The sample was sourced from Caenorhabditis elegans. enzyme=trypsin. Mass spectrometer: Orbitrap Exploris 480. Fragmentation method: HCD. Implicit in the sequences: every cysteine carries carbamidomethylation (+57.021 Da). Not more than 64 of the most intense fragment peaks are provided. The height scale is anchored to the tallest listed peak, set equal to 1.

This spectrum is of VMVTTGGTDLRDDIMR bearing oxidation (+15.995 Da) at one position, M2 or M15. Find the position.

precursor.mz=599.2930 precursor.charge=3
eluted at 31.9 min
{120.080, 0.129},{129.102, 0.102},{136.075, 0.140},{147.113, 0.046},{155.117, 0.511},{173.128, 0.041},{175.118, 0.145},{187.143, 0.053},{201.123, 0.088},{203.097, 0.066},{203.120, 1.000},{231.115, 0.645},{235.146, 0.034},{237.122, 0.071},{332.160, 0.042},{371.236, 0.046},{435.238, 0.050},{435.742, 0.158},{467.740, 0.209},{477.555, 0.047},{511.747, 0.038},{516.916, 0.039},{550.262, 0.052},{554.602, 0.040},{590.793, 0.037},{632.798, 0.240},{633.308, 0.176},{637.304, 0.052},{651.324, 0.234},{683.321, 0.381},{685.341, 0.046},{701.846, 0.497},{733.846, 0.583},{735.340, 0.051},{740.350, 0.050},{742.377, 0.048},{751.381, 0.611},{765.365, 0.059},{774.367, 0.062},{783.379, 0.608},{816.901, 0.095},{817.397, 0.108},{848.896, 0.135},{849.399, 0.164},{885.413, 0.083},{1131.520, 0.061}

The site is M15, and the peptide is written VMVTTGGTDLRDDIM[Oxidation]R. M15, not M2, is consistent with b2 at 231.115, y13^2+ at 733.846 and y14^2+ at 783.379.

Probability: 0.99
What each peak is: int. VT-28 (173.128) | y1 (175.118) | int. VT (201.123) | a2 (203.120) | b2 (231.115) | int. MVT (332.160) | y3-64 (371.236) | y3 (435.238) | y7-64^2+ (435.742) | y7^2+ (467.740) | y4 (550.262) | y11^2+ (632.798) | y12-64^2+ (651.324) | y12^2+ (683.321) | y13-64^2+ (701.846) | y13^2+ (733.846) | y14-64^2+ (751.381) | y14-18^2+ (774.367) | y14^2+ (783.379) | y15-64^2+ (816.901) | y15-64^2+ iso1 (817.397) | y15^2+ (848.896) | y15^2+ iso1 (849.399)